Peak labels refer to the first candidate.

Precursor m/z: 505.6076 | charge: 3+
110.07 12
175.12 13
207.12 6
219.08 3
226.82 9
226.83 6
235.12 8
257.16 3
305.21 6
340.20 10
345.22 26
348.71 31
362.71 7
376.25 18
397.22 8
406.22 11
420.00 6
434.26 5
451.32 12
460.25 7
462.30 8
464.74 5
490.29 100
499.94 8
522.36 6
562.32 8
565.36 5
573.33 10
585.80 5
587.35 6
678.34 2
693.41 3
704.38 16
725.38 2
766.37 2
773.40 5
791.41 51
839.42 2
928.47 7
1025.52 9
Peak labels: 175.12 = y1, 345.22 = y3, 460.25 = y4, 573.33 = y5, 704.38 = y6, 791.41 = y7, 928.47 = y8, 464.74 = y8^2, 1025.52 = y9, 376.25 = b1, 490.29 = b2, 587.35 = b3, 362.71 = b4^2, 406.22 = b5^2, 585.80 = b8^2, 257.16 = y2-NH3, 773.40 = y7-H2O, 397.22 = b5-H2O^2, 462.30 = a2, 207.12 = internal-PH-CO, 219.08 = internal-SM, 235.12 = internal-PH, 110.07 = imm. H, 305.21 = whole tag
Leading candidate: (tmtpro)-ANPHSMIDAVR - very strong, 99%
Mods: a TMTpro tag on the N-terminus | Formula: C58[13C]7H108N18[15N]2O19S | Intensity explained: 75% | Backbone bonds with an ion: 9 of 10 | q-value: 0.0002 | Protein's organism: Bdellovibrio bacteriovorus | Residues whose order the peaks leave open: A9-V10

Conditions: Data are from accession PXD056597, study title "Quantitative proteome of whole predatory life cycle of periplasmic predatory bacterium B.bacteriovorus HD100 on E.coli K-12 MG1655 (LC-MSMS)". Material from Bdellovibrio bacteriovorus HD100 was analysed. The proteins were cleaved with trypsin. Data were collected on Orbitrap Fusion Lumos.